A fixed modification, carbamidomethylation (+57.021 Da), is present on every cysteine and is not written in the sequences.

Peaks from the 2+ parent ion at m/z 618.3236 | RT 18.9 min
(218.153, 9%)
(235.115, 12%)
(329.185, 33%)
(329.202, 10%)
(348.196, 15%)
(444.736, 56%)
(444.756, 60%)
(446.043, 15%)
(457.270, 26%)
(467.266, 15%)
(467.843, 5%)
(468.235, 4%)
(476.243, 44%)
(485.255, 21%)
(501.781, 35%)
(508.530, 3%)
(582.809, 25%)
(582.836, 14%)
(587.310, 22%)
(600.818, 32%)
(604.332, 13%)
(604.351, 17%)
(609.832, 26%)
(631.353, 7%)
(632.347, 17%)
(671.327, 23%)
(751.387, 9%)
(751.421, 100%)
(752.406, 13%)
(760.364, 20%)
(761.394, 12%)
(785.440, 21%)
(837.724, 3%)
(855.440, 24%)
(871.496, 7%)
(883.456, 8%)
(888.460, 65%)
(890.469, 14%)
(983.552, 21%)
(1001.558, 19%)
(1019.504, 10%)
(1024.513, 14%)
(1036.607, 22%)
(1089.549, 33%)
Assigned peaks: y_2 218.153, y_4 476.243, y_5 604.332, y_6 751.387, y_7 888.460, y_7^2+ 444.736, y_8 1001.558, y_9^2+ 582.809, b_2 235.115, b_3 348.196, b_4 485.255, b_9 1089.549, y_3-H2O 329.185, y_5-NH3 587.310, y_8-H2O 983.552
Peptide matches:
1. AYLHFKEEAK: firm
Modifications: none
Chemical formula: C58H86N14O16
Theoretical neutral mass: 1234.6346 Da
Error: -1.6 ppm
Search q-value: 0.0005
Observed mass: 1234.633 Da

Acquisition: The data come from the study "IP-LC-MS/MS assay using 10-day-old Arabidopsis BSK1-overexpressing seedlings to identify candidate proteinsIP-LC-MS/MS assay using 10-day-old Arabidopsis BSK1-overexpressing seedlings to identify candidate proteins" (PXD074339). Species: Arabidopsis thaliana. Seedling proteins extracted in sucrose/Tris buffer, anti-GFP magnetic bead immunoprecipitation, DTT reduction, iodoacetamide alkylation, trypsin digestion; Easy-nLC 1200 coupled to timsTOF Pro LC-MS/MS. Sample conditions: material: seedlings; time: 10 days; extract: anti-GFP immunoprecipitation. Digestion of the proteins employed trypsin. Instrument: timsTOF Pro (fragmentation by CID).